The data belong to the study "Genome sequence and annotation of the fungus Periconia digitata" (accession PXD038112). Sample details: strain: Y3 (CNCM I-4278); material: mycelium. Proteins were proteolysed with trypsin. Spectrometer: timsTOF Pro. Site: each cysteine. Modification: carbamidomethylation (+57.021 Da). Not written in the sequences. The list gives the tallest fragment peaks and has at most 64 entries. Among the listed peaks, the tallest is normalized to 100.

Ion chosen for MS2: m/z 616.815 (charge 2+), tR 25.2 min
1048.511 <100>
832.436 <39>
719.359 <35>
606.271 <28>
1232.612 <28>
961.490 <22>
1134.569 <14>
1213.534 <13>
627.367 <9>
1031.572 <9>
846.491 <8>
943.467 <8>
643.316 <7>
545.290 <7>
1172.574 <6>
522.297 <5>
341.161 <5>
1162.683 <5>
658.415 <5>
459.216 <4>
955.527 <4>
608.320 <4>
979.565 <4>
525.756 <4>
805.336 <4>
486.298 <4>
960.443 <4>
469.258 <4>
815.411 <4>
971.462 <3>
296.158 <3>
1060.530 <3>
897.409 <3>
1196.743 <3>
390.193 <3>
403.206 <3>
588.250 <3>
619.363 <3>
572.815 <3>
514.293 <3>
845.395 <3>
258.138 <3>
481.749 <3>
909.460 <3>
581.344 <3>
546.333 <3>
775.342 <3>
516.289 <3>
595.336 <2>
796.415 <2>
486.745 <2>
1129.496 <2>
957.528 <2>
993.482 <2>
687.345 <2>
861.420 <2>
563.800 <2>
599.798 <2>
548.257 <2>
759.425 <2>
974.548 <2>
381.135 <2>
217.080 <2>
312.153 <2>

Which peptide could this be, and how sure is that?
ALSELLESDQK, 0.99

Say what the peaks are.
| m/z | ion |
|---|---|
| 217.080 | int. SE |
| 390.193 | y3 |
| 459.216 | y4-18 |
| 514.293 | b5 |
| 606.271 | y5 |
| 608.320 | p-17^2 |
| 627.367 | b6 |
| 719.359 | y6 |
| 815.411 | y7-17 |
| 832.436 | y7 |
| 943.467 | y8-18 |
| 961.490 | y8 |
| 1048.511 | y9 |

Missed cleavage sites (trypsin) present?
Missed sites: 0.